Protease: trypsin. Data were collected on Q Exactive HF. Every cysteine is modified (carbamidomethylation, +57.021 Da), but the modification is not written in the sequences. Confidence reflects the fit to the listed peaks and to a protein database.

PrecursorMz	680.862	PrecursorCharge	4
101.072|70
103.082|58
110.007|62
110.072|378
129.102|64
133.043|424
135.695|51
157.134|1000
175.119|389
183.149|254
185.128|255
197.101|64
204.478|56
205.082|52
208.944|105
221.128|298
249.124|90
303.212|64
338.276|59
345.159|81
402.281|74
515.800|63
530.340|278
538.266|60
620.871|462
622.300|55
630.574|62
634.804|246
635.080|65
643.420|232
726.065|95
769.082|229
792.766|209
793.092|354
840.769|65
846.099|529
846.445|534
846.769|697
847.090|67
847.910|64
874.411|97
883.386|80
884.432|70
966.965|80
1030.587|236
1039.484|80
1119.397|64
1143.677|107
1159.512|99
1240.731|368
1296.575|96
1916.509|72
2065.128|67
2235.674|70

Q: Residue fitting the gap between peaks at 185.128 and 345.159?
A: Spacing 160.031 -> cysteine (C) with carbamidomethylation, residue mass 160.031.

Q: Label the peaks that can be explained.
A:
175.119 y1 +R
303.212 y2 +K
402.281 y3 +V
530.340 y4 +Q
643.420 y5 +I
1030.587 y9
515.800 y9++
1143.677 y10 +L
1240.731 y11 +P
620.871 y11++
726.065 y19+++
769.082 y20+++ +E
792.766 y21+++ +A
846.099 y22+++ +C
185.128 b2 +AL
345.159 b3 +C
966.965 b18-NH3++
157.134 a2
101.072 immonium Q
110.072 immonium H
133.043 immonium C(cam)

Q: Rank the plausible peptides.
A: ALCAEADRLQQSHPLSATQIQVKR (very strong)

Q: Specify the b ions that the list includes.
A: b2 and b3.

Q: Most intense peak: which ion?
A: For m/z 157.134, the assignment is a2: the first 2 residues (AL), charge 1+, minus CO.

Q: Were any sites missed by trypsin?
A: The chain stayed uncut after R8 and K23, which makes 2.

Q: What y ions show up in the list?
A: y1, y2, y3, y4, y5, y9, y10, y11, y19, y20, y21 and y22.